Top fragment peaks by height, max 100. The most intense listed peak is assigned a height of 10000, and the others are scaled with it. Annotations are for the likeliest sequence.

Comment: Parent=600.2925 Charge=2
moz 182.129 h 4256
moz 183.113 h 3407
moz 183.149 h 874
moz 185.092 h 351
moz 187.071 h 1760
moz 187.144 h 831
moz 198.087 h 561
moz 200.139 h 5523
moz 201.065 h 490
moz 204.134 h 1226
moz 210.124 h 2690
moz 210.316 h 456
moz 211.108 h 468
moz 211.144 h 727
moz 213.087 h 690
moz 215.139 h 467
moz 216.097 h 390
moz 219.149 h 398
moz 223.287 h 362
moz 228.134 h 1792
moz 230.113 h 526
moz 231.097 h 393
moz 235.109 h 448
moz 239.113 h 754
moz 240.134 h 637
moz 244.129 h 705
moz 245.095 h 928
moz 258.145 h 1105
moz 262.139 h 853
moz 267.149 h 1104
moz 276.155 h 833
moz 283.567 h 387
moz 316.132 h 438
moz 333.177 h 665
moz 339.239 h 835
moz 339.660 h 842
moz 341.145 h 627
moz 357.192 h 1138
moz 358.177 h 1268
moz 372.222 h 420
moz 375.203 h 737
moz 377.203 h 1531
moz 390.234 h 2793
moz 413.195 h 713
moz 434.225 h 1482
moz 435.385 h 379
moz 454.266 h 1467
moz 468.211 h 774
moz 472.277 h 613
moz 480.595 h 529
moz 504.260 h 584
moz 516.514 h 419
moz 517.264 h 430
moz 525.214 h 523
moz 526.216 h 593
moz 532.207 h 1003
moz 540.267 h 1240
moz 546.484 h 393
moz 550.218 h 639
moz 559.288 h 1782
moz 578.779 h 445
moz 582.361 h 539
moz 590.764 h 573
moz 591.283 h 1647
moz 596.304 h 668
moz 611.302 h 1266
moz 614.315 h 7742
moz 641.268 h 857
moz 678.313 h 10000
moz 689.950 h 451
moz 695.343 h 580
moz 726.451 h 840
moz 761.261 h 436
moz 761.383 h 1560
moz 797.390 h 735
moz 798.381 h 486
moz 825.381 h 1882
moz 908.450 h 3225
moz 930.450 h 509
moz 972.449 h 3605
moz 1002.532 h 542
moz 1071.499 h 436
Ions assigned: 678.313 is y6+, 614.315 is y6-CH4SO+, 200.139 is a2+, 972.449 is y8+, 908.450 is y8-CH4SO+, 210.124 is b2-H2O+, 825.381 is y7+, 228.134 is b2+, 591.283 is precursor-H2O++, 761.383 is y7-CH4SO+, 434.225 is y4+, 358.177 is b3-NH3+, 357.192 is b3-H2O+, 258.145 is y2-H2O+, 532.207 is internal-PM[Oxidation]TGE, 339.660 is y6++, 276.155 is y2+, 375.203 is b3+, 413.195 is y7++, 333.177 is y3+, 504.260 is b4-H2O+, 211.108 is b2-NH3+, 517.264 is y5-CH4SO+
Peptide: QVFFPM[Oxidation]TGEK [high, 99%]
PTMs: oxidation on M6 | Precursor error: +1.0 ppm | Cleavages seen: 6 of 9 | From protein: site-specific DNA-methyltransferase (adenine-specific) (CT1729, Q8KBQ5) | Protein positions: 1056-1065 | Precursor neutral mass: 1198.570 Da

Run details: Species: Chlorobaculum tepidum TLS. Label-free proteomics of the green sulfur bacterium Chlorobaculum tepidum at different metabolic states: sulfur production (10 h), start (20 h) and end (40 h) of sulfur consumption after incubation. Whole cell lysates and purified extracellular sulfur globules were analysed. Conditions of this sample: material: whole cell lysate; time: 40 hours post incubation. Peptides were produced with trypsin as the protease. Peptide fragmentation: HCD.